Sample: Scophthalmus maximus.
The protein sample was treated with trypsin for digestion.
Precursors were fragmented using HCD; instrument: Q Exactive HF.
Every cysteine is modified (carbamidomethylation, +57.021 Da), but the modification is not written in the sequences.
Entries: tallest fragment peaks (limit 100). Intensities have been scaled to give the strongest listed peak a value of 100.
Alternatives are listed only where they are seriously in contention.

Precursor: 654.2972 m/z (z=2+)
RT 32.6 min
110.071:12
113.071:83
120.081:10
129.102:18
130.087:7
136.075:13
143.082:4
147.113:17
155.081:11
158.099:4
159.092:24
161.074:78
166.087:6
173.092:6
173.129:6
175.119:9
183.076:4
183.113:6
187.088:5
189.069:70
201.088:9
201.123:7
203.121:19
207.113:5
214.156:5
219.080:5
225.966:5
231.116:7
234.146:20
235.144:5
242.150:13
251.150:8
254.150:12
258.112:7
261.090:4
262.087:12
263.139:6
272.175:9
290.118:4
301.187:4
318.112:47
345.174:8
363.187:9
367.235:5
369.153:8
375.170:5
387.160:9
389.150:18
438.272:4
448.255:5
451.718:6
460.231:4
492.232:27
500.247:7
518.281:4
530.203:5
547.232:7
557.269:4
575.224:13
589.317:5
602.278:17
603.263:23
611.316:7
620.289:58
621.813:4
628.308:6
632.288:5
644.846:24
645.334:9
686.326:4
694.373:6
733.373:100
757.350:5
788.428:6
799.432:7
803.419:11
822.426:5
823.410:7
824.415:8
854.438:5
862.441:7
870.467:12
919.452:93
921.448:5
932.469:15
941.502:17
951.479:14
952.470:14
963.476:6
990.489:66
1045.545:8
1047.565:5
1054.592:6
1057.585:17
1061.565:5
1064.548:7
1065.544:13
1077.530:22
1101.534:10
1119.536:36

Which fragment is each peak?
y1 147.113, y2 234.146, y3 363.187, y4 492.232, y5 620.289, y6 733.373, y7 919.452, y7^2 460.231, y8 990.489, y9 1119.536, b2 189.069, b3 318.112, b4 389.150, b5 575.224, y1-H2O 129.102, y1-NH3 130.087, y3-H2O 345.174, y5-H2O 602.278, y5-NH3 603.263, y7-NH3^2 451.718, a2 161.074, a3 290.118, a5 547.232, int. EA-CO 173.092, int. EA-H2O 183.076, int. EA 201.088, int. IQ-CO 214.156, int. IQ 242.150, int. ME 261.090, int. WIQE 557.269, imm(W) 159.092

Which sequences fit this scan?
GMEAWIQEESK [90%]